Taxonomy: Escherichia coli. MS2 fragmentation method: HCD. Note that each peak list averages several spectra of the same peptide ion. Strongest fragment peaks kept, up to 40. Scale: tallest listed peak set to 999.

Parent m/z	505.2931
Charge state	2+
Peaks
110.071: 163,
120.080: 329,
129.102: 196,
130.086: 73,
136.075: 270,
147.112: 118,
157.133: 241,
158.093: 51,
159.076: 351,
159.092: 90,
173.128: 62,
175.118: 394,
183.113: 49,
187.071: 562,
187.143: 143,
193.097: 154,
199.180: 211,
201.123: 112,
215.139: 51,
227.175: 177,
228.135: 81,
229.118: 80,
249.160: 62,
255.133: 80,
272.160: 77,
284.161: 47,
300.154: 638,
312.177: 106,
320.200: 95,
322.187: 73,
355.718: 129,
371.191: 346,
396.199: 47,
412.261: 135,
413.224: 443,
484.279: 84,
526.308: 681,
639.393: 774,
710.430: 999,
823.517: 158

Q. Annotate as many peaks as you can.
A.
710.430 → y6
639.393 → y5
526.308 → y4
300.154 → b3
187.071 → b2
413.224 → y3
175.118 → y1
159.076 → a2
371.191 → b4
199.180 → int. LI-28
227.175 → int. LI
110.071 → imm(H)
823.517 → y7
187.143 → int. IT-28
412.261 → y7(2+)
355.718 → y6(2+)
312.177 → y2
320.200 → y5(2+)
484.279 → b5
272.160 → a3
215.139 → int. IT
158.093 → y1-17
396.199 → y3-17

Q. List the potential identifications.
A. DALALITHR - 0.99

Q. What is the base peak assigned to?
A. The peak at m/z 710.430 belongs to y6, i.e. the last 6 residues (ALITHR), charge 1+.